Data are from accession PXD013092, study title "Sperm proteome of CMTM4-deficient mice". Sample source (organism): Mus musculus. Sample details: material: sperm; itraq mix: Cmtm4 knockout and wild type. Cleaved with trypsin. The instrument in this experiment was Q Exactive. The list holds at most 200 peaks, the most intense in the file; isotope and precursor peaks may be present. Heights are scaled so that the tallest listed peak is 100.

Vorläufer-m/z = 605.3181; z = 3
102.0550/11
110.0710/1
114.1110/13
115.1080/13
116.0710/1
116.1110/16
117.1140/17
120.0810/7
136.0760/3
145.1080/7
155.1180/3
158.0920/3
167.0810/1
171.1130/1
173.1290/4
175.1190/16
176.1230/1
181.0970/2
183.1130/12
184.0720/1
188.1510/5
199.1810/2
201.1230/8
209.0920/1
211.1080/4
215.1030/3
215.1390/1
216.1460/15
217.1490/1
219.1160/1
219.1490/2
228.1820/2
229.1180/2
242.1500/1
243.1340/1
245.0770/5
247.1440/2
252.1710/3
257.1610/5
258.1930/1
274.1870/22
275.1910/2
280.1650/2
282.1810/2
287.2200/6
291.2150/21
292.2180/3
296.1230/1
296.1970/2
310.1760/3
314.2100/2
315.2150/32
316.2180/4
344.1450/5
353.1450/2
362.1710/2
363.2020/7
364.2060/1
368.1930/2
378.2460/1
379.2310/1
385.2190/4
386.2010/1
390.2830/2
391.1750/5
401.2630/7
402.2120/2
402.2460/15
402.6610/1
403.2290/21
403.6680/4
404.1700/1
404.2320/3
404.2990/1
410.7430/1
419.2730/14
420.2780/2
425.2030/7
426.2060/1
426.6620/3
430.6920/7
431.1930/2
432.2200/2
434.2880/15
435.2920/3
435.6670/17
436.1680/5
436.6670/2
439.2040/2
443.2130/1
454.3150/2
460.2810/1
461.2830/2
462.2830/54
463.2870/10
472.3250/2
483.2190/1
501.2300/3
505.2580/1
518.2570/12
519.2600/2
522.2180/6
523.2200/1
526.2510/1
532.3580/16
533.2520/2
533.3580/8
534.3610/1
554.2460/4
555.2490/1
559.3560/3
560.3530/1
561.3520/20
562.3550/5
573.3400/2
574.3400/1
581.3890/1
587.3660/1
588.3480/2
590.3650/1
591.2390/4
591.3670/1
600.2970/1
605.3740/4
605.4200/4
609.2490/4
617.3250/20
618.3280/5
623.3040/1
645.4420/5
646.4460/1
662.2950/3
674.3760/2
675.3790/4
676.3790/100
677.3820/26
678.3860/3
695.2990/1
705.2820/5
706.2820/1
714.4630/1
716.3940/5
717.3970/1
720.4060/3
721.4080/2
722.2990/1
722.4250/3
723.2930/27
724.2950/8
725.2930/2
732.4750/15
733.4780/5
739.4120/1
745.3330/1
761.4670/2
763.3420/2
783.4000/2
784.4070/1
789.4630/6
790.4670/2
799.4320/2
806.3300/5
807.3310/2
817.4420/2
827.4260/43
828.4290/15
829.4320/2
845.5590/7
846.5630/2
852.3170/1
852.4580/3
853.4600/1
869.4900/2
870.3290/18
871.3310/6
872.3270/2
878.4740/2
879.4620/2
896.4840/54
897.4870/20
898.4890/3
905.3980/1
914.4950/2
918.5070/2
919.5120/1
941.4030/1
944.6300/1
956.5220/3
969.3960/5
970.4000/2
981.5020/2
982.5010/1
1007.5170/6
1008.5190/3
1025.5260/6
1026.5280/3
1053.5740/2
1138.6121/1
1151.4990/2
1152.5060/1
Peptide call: (itraq4)-MDMSNM(ox)VLSLIQK(itraq4)
ID confidence: 99%
Alternatives: none
Mods: an iTRAQ 4-plex tag on the N-terminus, oxidation on M6 and an iTRAQ 4-plex tag on K13
Elemental formula: C71[13C]6H136N18[15N]2O23S3
Precursor mass error: -3.7 ppm
Share of listed intensity explained: 28%
Cleavages seen: 11 of 12
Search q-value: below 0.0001
Order taken from the database: M1-D2
Peak annotations:
m/z 291.2150: y1
m/z 419.2730: y2
m/z 532.3580: y3
m/z 645.4420: y4
m/z 732.4750: y5
m/z 845.5590: y6
m/z 944.6300: y7
m/z 391.1750: b2
m/z 522.2180: b3
m/z 609.2490: b4
m/z 723.2930: b5
m/z 870.3290: b6
m/z 969.3960: b7
m/z 274.1870: y1-NH3
m/z 401.2630: y2-H2O
m/z 402.2460: y2-NH3
m/z 714.4630: y5-H2O
m/z 591.2390: b4-H2O
m/z 705.2820: b5-H2O
m/z 806.3300: b6-CH4SO
m/z 852.3170: b6-H2O
m/z 905.3980: b7-CH4SO
m/z 1151.4990: b9-H2O
m/z 695.2990: a5
m/z 941.4030: a7
m/z 296.1970: int. LSL-H2O
m/z 314.2100: int. LSL
m/z 145.1080: cleaved tag
m/z 114.1110: reporter
m/z 115.1080: reporter
m/z 116.1110: reporter
m/z 117.1140: reporter
m/z 275.1910: y1-NH3 13C
m/z 292.2180: y1 13C
m/z 420.2780: y2 13C
m/z 523.2200: b3 13C
m/z 533.3580: y3 13C
m/z 534.3610: y3 13C2
m/z 646.4460: y4 13C
m/z 706.2820: b5-H2O 13C
m/z 724.2950: b5 13C
m/z 725.2930: b5 13C2
m/z 733.4780: y5 13C
m/z 807.3310: b6-CH4SO 13C
m/z 846.5630: y6 13C
m/z 871.3310: b6 13C
m/z 872.3270: b6 13C2
m/z 970.4000: b7 13C
m/z 1152.5060: b9-H2O 13C